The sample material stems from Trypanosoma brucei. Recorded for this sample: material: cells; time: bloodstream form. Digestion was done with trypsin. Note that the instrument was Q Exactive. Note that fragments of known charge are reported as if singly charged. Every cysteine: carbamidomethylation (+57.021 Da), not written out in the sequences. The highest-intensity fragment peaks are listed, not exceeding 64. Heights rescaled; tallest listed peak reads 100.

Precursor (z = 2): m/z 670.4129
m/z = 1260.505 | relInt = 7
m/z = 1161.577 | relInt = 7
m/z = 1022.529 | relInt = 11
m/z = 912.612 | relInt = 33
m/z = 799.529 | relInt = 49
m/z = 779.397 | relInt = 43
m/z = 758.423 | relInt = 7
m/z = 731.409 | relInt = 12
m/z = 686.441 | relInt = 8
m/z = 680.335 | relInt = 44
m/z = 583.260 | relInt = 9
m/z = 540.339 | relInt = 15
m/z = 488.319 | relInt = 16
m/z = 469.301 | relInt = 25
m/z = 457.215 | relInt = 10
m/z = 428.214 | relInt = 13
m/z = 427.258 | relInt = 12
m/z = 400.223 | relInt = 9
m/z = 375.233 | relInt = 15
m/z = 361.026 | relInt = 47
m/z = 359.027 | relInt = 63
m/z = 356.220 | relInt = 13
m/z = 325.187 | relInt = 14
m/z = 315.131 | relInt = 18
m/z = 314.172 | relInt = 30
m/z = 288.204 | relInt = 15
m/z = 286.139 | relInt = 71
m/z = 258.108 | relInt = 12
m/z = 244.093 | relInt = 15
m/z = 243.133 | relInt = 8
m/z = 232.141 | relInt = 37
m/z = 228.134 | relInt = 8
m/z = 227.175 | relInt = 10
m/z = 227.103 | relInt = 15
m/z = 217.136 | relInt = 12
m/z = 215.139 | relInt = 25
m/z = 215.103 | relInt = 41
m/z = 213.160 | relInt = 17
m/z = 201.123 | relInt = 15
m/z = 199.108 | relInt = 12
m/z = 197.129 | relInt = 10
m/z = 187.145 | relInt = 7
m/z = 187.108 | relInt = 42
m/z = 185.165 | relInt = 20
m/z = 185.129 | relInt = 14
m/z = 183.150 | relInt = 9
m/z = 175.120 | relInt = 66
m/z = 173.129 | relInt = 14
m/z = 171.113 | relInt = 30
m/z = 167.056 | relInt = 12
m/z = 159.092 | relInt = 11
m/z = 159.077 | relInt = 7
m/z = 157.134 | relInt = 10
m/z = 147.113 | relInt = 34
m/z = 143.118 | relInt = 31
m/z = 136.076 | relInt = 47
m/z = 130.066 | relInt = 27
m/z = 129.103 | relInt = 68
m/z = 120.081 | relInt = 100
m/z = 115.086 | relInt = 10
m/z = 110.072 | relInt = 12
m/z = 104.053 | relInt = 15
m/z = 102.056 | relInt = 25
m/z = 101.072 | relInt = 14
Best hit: IGDAALIEIILAK
Match confidence: 99%
Modifications: none; Chemical formula: C62H110N14O18; Theoretical neutral mass: 1338.8123 Da; Precursor mass error: -0.8 ppm; Bond coverage: 6 of 12; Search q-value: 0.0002; Protein match: Ankyrin, putative (Tb04.5E12.250, Q580E5); Residues: 111-123; Order taken from the database: I1-G2, E8-A12
Fragment ions:
147.11,y1 +K
686.44,y6
799.53,y7 +I
912.61,y8 +L
171.11,b2 +IG
286.14,b3 +D
428.21,b5 +AA
129.10,y1-H2O
201.12,y2-NH3
143.12,a2
102.06,E immonium